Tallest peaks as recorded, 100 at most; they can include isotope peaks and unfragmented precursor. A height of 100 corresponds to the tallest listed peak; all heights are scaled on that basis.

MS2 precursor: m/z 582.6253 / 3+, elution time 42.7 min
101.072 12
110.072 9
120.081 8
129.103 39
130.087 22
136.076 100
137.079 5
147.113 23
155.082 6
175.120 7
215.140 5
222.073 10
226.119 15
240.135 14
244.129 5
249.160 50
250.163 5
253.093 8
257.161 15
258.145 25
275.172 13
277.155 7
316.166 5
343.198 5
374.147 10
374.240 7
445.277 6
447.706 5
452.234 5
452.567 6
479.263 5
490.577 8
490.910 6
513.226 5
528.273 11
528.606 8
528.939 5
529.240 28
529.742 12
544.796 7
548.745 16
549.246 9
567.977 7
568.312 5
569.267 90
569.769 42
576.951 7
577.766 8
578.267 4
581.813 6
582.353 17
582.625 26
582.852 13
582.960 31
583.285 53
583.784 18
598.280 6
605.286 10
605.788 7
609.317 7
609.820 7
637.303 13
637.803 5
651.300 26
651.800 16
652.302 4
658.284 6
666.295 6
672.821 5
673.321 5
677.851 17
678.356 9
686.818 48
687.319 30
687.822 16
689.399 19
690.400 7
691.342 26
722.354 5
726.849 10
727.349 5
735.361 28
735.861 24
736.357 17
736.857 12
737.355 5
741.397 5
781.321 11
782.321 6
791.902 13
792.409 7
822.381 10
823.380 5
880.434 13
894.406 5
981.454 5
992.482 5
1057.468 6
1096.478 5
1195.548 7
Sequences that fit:
1. YLDHEQRDPFAVQK, secure
Modifications: none; Molecular formula: C78H116N22O24; Calculated mass: 1744.8533 Da; Matched intensity: 61%; Cleavages seen: 11 of 13; Source protein: Serine/threonine-protein phosphatase 2A regulatory subunit B'' subunit alpha (PPP2R3A, Q06190); Location: 1061-1074; Organism: Homo sapiens; Measured neutral mass: 1744.854 Da
Peak labels: 136.08 is Y immonium, 249.16 is a2, 686.82 is b11++, 129.10 is y1-H2O, 582.96 is prec+++ isotope, 687.32 is b11++ isotope, 529.24 is b4, 735.36 is y12++, 582.63 is prec+++, 651.30 is b10++, 258.15 is y2-NH3, 735.86 is y12++ isotope, 147.11 is y1, 130.09 is y1-NH3, 689.40 is y6, 677.85 is y11++, 736.36 is y12++ 2nd isotope, 651.80 is b10++ isotope, 687.82 is b11++ 2nd isotope, 257.16 is y2-H2O, 275.17 is y2, 791.90 is y13++, 101.07 is Q immonium, 736.86 is y12++ 3rd isotope, 528.27 is y13+++, 726.85 is y12-NH3++, 678.36 is y11++ isotope, 110.07 is H immonium, 577.77 is b9++, 120.08 is F immonium, 490.58 is y12+++, 528.61 is y13+++ isotope, 253.09 is internal DH, 609.32 is y10++, 544.80 is y9++, 792.41 is y13++ isotope, 374.24 is y3, 576.95 is prec-NH3+++, 609.82 is y10++ isotope, 690.40 is y6 isotope, 277.16 is b2, 1057.47 is b8, 445.28 is y4, 658.28 is b5, 452.57 is y11+++ isotope, 490.91 is y12+++ isotope, 316.17 is internal PFA, 250.16 is a2 isotope, 452.23 is y11+++, 137.08 is Y immonium isotope, 528.94 is y13+++ 2nd isotope, 727.35 is y12-NH3++ isotope, 578.27 is b9++ isotope, 652.30 is b10++ 2nd isotope

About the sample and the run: The sample was prepared from Homo sapiens. Conditions of this sample: material: bladder tissue; method: LC-MS/MS, Q Exactive HF. enzyme=trypsin. Fragmentation: HCD.